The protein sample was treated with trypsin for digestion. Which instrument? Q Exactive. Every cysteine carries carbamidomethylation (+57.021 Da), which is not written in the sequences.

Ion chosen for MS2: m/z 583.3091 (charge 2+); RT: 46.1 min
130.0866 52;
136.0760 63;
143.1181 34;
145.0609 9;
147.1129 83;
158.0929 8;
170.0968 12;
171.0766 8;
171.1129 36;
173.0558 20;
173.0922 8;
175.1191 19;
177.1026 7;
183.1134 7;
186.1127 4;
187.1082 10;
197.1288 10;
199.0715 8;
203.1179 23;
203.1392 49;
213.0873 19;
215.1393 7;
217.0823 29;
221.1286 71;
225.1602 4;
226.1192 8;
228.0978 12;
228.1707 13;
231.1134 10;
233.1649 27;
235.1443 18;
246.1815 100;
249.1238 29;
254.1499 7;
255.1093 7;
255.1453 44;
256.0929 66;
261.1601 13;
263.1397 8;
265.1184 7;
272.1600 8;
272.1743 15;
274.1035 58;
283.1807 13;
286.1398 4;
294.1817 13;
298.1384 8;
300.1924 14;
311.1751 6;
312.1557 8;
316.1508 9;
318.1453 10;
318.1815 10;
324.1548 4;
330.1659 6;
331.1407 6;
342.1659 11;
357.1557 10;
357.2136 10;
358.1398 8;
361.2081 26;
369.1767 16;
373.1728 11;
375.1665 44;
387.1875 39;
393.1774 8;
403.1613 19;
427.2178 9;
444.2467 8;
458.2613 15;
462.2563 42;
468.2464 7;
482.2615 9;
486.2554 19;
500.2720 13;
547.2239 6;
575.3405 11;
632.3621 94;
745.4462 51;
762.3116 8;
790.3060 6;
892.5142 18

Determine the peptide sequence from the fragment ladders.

The precursor, m/z 583.3091 with charge state 2+, has neutral mass 1164.604 Da.

y ions: C-terminus first, starting mass water plus a proton (19.018):
y1 147.1129: +128.0951 = K
y2 246.1815: +99.0686 = V
y3 361.2081: +115.0266 = D
y4 462.2563: +101.0482 = T
y5 575.3405: +113.0842 = L/I
y6 632.3621: +57.0216 = G
y7 745.4462: +113.0841 = L/I
y8 892.5142: +147.0680 = F
Mass difference, last y ion to MH+: 273.10 = maybe C(+57.02) + L/I, or S + W; order not shown

Starting from a proton (1.007), the b series reads from the N-terminus:
b2 173.0558: +172.0485 = maybe D + G; order not shown
b3 274.1035: +101.0477 = T

Partial sequence: [gap 172.0485]TFLGLTDVK. L = Leu or Ile.

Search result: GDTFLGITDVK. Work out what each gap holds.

Gap 172.0485 -> GD (172.048)
The peptide's calculated mass is 1164.603 Da.

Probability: 99%
Ion assignments:
- y2, 246.18
- y6, 632.36
- y1, 147.11
- b3-H2O, 256.09
- b3, 274.10
- y1-NH3, 130.09
- y7, 745.45
- y4, 462.26
- int. GITD, 387.19
- y3, 361.21
- b2, 173.06
- b4-H2O, 403.16
- y8, 892.51
- y2-H2O, 228.17
- y5, 575.34
- int. FLG, 318.18
- a2, 145.06
- int. TDV, 316.15
- int. GIT, 272.16
- y4-H2O, 444.25
- int. TDV-H2O, 298.14
- int. ITD-H2O, 312.16
- int. GIT-H2O, 254.15
- int. ITD, 330.17